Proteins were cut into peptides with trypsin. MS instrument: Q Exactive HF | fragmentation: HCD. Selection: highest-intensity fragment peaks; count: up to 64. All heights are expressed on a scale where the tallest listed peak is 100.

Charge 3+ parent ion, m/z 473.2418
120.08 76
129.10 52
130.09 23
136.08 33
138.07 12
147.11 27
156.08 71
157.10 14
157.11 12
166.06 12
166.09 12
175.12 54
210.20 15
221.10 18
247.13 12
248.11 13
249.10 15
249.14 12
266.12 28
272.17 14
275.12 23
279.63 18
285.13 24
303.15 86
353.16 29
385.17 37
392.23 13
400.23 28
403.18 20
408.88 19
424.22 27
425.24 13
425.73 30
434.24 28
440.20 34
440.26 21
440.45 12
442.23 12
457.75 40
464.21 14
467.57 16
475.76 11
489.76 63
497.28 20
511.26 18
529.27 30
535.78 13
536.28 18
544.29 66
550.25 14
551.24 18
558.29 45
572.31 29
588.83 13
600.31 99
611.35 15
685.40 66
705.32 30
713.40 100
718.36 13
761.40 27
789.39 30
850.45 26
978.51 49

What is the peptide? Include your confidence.
RPSSTALHQHHF (secure)

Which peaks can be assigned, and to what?
120.08 -> imm F; 166.09 -> y1; 247.13 -> int(HH-CO); 266.12 -> int(HQ); 275.12 -> int(HH); 285.13 -> y2-H2O; 303.15 -> y2; 353.16 -> y5 2+; 403.18 -> int(HQH); 425.73 -> b8 2+; 467.57 -> parent-NH3 3+; 489.76 -> b9 2+; 511.26 -> b5-H2O; 529.27 -> b5; 550.25 -> y4-H2O; 551.24 -> y4-NH3; 558.29 -> b10 2+; 572.31 -> a6; 600.31 -> b6; 685.40 -> a7; 705.32 -> y5; 713.40 -> b7; 850.45 -> b8; 978.51 -> b9

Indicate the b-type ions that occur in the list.
b5, b6, b7, b8, b9 and b10.

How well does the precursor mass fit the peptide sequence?
By calculation the m/z is 473.2410, which means an error of +1.8 ppm.

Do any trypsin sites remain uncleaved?
The peptide contains none.